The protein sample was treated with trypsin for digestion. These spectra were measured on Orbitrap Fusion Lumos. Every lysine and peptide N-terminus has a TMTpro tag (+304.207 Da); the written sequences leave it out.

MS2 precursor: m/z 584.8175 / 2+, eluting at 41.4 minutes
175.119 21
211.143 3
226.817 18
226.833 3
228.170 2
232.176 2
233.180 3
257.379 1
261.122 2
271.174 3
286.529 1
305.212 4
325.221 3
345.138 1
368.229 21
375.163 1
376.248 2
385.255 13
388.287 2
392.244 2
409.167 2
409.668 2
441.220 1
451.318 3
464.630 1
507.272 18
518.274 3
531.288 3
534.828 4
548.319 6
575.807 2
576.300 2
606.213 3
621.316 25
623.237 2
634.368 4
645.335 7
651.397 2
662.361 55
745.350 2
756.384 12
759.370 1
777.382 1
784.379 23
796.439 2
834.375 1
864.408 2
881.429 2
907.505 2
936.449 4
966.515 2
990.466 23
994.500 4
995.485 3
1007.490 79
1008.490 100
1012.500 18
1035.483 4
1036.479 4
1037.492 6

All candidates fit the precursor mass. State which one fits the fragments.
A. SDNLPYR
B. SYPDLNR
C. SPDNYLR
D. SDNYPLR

D (SDNYPLR). b and y ions that find a matching peak: 8 for A, 4 for B, 5 for C and 10 for D.

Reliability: 0.99
Peak assignments: 662.361 is y5; 621.316 is b3; 784.379 is b4; 368.229 is y3-NH3; 175.119 is y1; 507.272 is b2; 385.255 is y3; 756.384 is a4; 645.335 is y5-NH3; 548.319 is y4; 305.212 is tag ion; 271.174 is y2-NH3; 531.288 is y4-NH3; 575.807 is parent-H2O++; 392.244 is b1; 576.300 is parent-NH3++; 881.429 is b5; 864.408 is b5-NH3; 777.382 is y6; 375.163 is int. NYP; 759.370 is y6-H2O